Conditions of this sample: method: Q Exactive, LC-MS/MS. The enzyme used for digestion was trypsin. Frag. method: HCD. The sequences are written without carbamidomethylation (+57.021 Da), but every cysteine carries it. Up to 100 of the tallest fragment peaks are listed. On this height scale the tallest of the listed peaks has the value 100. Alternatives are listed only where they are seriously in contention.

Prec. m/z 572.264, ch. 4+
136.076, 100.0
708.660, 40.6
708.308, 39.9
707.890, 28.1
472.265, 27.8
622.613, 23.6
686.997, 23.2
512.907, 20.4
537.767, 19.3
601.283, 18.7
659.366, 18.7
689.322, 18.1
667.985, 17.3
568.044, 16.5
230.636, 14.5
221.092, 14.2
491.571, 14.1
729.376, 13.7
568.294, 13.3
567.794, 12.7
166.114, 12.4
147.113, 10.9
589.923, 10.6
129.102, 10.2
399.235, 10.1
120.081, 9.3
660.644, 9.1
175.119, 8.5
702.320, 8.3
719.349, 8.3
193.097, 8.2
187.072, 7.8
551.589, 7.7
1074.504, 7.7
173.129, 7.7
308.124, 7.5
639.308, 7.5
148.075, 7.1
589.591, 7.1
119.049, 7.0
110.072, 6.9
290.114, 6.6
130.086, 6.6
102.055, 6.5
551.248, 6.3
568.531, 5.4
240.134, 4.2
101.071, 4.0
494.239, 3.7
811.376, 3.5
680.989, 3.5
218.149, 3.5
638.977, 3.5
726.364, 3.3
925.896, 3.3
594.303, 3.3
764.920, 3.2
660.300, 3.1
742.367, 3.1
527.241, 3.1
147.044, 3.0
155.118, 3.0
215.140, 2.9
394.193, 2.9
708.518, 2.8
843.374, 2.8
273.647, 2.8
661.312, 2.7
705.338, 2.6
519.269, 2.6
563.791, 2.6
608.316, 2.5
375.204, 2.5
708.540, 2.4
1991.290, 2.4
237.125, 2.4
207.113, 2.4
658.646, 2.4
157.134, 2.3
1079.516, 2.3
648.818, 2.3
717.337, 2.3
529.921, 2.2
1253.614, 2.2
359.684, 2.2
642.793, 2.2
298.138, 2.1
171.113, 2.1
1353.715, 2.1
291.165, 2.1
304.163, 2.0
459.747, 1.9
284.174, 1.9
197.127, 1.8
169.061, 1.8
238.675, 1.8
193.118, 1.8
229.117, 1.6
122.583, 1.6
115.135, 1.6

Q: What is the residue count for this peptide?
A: Residue count: 19.

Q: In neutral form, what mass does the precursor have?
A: That works out to 2285.027 Da: (m/z − 1.00728) × 4.

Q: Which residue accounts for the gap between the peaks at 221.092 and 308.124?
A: With a residue mass of 87.032, serine (S) matches the gap of 87.032.

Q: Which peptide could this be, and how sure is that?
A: YGSIVDDERLSAEEM(ox)DERR
Confidence: confident

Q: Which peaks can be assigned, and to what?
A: 102.06 immonium E, 136.08 immonium Y, 166.11 y2^2, 175.12 y1, 193.10 a2, 221.09 b2, 230.64 y3^2, 290.11 b3-H2O, 308.12 b3, 399.24 int. ERL, 512.91 y12^3, 551.25 y13^3, 589.59 y14^3, 589.92 y14^3+i, 622.61 y15^3, 660.30 y16^3, 689.32 y17^3